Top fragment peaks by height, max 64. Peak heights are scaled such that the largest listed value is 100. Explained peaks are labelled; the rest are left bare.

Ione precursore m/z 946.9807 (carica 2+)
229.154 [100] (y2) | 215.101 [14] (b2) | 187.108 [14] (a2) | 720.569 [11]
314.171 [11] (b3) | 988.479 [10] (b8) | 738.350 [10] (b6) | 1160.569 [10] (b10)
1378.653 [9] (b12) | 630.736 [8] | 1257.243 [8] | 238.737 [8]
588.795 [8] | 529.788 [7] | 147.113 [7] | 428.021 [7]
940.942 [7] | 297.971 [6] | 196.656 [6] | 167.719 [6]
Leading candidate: DVVFNYLHATAFQGTPL
Probability: 0.90
Modified residues: none; Precursor mass error: -0.0 ppm; Backbone bonds with an ion: 7 of 16; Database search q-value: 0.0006; Source protein: Cytochrome b-c1 complex subunit 1, mitochondrial (UQCRC1, P31930); Location: 181-197; Species: Homo sapiens; Observed mass: 1891.947 Da; Order not fixed by the main ion series: D1-V2, F4-Y6, L7-H8, A9-T10, A11-F12, Q13-T15, P16-L17

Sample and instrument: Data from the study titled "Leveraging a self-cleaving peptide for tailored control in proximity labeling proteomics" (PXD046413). Material from Homo sapiens was analysed. Conditions of this sample: material: cells; extract: streptavidin pull-down of biotinylated proteins. The digesting enzyme was trypsin. Spectra were acquired on Q Exactive HF. Note that fragments of known charge are reported as if singly charged.